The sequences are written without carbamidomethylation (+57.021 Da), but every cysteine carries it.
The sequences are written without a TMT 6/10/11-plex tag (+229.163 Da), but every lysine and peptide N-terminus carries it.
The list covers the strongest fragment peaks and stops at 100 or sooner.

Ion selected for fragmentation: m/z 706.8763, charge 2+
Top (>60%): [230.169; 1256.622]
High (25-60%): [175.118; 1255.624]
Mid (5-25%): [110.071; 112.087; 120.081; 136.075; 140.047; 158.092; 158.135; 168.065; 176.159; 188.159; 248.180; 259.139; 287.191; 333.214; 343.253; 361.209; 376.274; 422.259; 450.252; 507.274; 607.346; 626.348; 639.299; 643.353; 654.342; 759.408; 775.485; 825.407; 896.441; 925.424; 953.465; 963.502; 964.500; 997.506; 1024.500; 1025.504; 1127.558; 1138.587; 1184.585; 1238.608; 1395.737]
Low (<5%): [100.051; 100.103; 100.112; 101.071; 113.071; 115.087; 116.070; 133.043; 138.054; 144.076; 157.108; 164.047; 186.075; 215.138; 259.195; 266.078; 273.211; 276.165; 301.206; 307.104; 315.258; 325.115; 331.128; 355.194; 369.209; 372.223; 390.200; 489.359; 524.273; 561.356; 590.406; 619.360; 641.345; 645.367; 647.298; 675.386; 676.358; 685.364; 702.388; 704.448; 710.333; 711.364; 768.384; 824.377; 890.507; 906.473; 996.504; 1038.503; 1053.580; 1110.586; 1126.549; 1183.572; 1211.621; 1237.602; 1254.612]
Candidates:
1. GYGFGGGAGALTR - 0.99
Theoretical neutral mass: 1411.7411 Da | Explained intensity: 37% | Bonds covered: 12 of 12 | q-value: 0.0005 | Source protein: Cysteine and glycine-rich protein (muscle Lim 1.1, I2G9D6) | Protein positions: 64-76 | Organism: Nematostella vectensis
Peaks accounted for: 112.087: immonium R-NH3; 120.081: immonium F; 136.075: immonium Y; 157.108: y(1)-H2O; 158.092: y(1)-NH3; 175.118: y(1); 230.169: cleaved tag; 259.139: y(2)-NH3; 259.195: a(1); 276.165: y(2); 287.191: b(1); 372.223: y(3)-NH3; 422.259: a(2); 450.252: b(2); 507.274: b(3); 626.348: a(4); 645.367: y(7); 654.342: b(4); 685.364: y(8)-NH3; 702.388: y(8); 711.364: b(5); 759.408: y(9); 768.384: b(6); 825.407: b(7); 896.441: b(8); 906.473: y(10); 953.465: b(9); 963.502: y(11); 996.504: a(10); 1024.500: b(10); 1126.549: y(12)

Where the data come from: In terms of species, the sample is from Nematostella vectensis. Proteins were subjected to digestion with trypsin. Spectrometer: Q Exactive.